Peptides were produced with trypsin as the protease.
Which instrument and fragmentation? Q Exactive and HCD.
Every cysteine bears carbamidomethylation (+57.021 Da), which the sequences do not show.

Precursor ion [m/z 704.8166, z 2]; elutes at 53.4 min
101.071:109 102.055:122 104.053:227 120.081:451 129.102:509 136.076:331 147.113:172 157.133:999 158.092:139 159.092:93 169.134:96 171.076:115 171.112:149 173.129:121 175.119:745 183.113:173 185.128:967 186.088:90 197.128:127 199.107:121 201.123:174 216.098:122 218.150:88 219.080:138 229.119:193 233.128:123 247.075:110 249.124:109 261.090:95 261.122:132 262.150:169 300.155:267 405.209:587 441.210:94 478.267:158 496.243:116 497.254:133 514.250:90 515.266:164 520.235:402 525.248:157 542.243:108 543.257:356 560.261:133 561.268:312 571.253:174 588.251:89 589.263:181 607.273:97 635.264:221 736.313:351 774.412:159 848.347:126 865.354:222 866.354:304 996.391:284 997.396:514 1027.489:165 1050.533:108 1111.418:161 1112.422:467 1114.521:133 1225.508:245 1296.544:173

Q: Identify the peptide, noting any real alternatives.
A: IALDMETDDTER (99%)

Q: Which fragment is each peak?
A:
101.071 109 n/a
102.055 122 imm. E
104.053 227 imm. M
120.081 451 n/a
129.102 509 n/a
136.076 331 n/a
147.113 172 n/a
157.133 999 a2
158.092 139 y1-NH3
159.092 93 n/a
169.134 96 n/a
171.076 115 n/a
171.112 149 n/a
173.129 121 n/a
175.119 745 y1
183.113 173 n/a
185.128 967 b2
186.088 90 n/a
197.128 127 n/a
199.107 121 n/a
201.123 174 n/a
216.098 122 n/a
218.150 88 n/a
219.080 138 n/a
229.119 193 n/a
233.128 123 n/a
247.075 110 n/a
249.124 109 n/a
261.090 95 n/a
261.122 132 n/a
262.150 169 n/a
300.155 267 int ALD
405.209 587 y3
441.210 94 n/a
478.267 158 n/a
496.243 116 n/a
497.254 133 n/a
514.250 90 n/a
515.266 164 n/a
520.235 402 y4
525.248 157 n/a
542.243 108 n/a
543.257 356 n/a
560.261 133 n/a
561.268 312 n/a
571.253 174 n/a
588.251 89 n/a
589.263 181 n/a
607.273 97 n/a
635.264 221 y5
736.313 351 y6
774.412 159 n/a
848.347 126 n/a
865.354 222 y7
866.354 304 n/a
996.391 284 y8
997.396 514 n/a
1027.489 165 n/a
1050.533 108 n/a
1111.418 161 y9
1112.422 467 n/a
1114.521 133 n/a
1225.508 245 n/a
1296.544 173 n/a